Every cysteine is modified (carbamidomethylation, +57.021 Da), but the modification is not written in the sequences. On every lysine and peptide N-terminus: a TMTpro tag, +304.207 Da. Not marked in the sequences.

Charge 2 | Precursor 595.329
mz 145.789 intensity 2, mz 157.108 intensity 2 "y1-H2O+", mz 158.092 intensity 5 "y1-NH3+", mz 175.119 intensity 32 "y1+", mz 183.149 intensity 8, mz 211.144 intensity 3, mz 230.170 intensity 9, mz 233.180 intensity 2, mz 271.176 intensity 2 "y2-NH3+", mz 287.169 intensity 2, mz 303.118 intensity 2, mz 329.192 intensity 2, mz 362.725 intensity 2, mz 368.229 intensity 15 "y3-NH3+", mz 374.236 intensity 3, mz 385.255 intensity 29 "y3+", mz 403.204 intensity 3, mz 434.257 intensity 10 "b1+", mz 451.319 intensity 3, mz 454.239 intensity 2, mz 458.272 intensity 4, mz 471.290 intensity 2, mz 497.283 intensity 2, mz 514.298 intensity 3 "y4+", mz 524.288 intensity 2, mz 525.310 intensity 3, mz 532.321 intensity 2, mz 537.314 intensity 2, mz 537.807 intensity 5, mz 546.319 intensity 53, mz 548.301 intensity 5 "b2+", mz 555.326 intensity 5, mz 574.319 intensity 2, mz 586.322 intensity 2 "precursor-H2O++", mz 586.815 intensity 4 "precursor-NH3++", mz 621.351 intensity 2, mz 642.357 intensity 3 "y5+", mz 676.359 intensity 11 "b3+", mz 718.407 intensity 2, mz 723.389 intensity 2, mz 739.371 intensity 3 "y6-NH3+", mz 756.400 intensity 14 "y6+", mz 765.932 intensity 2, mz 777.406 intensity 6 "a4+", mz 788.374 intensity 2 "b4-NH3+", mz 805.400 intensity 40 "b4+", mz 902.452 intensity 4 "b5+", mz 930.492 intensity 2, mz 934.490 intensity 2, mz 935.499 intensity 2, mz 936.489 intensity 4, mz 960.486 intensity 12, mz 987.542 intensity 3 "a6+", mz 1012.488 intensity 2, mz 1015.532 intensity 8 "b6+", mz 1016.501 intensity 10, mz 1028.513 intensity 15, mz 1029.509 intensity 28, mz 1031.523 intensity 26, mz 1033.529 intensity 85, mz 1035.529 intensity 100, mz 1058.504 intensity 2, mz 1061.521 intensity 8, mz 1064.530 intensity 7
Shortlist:
- ENQEPLR - 0.99
Modified residues: only the fixed ones; Formula: C44[13C]7H85N13[15N]2O17; Share of listed intensity explained: 32%; Bonds covered: 6 of 6; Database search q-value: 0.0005; Precursor neutral mass: 1188.643 Da; Stretches of unproven order: none

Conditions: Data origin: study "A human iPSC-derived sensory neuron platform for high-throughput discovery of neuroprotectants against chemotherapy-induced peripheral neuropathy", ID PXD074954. Species: Homo sapiens. Sample conditions: run type: fraction series; extract: Fe-NTA phosphopeptide enrichment; fraction: 19. Proteins were digested with trypsin. For these measurements the instrument was Orbitrap Ascend and fragmentation was done by HCD.